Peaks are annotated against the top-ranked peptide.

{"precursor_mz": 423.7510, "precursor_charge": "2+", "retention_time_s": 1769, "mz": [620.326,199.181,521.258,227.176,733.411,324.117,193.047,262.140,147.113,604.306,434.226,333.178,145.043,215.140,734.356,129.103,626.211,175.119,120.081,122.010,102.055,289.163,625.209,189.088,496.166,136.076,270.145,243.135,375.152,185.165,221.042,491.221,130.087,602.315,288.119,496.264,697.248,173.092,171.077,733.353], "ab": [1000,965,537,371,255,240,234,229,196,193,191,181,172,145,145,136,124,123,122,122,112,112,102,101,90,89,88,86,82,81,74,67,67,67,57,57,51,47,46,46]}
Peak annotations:
y1-H2O: 129.103
y1-NH3: 130.087
y1: 147.113
internal ST-H2O: 171.077
internal TA: 173.092
internal ST: 189.088
a2: 199.181
b2: 227.176
y2: 262.140
internal TAD: 288.119
y3: 333.178
internal STAD: 375.152
y4: 434.226
y5: 521.258
y6-H2O: 602.315
y6: 620.326
y7: 733.411
Rank 1: LLVSTADK (confident, 99%)
Molecular formula: C37H67N9O13
Precursor mass error: +1.9 ppm
Bond coverage: 7 of 7
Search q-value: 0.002
Species: Danio rerio
Order not shown by the fragments: none

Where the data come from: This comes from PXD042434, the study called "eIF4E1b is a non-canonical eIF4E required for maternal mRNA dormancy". Source organism: Danio rerio. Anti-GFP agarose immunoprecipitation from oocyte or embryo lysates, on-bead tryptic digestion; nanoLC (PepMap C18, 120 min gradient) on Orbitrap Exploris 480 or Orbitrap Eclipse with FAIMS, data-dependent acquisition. Peptides were produced with trypsin as the protease. Fragmentation: HCD.